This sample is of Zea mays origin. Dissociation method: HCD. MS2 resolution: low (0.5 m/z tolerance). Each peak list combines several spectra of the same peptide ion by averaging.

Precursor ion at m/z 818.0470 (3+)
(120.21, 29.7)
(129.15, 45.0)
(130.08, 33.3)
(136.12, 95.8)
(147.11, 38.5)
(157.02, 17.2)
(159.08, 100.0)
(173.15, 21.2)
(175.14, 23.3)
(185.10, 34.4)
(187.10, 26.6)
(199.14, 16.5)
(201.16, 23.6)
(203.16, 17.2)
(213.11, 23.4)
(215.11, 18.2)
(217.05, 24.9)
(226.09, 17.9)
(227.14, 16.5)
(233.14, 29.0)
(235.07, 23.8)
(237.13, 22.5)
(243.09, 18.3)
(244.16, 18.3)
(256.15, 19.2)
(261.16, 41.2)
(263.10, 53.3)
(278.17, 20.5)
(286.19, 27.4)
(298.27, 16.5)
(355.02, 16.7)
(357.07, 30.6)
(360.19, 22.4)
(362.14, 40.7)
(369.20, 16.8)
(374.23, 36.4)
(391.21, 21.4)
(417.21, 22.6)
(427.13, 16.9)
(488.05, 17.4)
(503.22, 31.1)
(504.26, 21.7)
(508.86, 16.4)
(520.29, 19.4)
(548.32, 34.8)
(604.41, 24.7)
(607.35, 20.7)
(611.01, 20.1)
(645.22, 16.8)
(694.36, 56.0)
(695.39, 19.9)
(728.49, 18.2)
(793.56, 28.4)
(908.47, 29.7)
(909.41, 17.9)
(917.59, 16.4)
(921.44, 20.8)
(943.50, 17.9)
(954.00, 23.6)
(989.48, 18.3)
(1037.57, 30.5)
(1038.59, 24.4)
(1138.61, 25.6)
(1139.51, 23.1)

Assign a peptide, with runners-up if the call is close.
{"FDVWPYLETYTEDVSSEIMK": "firm, 99%"}

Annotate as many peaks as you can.
- 159.08: Imm-W
- 136.12: Imm-Y
- 694.36: y6
- 263.10: b2
- 129.15: y1-H2O
- 362.14: b3
- 147.11: y1
- 374.23: y3-NH3
- 548.32: b4
- 1037.57: y9
- 120.21: Imm-F
- 908.47: y8
- 793.56: y7
- 1138.61: y10
- 1038.59: y9 M+1
- 235.07: a2
- 1139.51: y10 M+1
- 391.21: y3
- 921.44: b7
- 607.35: y5
- 278.17: y2
- 695.39: y6 M+1
- 520.29: y4
- 909.41: y8 M+1

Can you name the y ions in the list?
y1, y2, y3, y4, y5, y6, y7, y8, y9 and y10.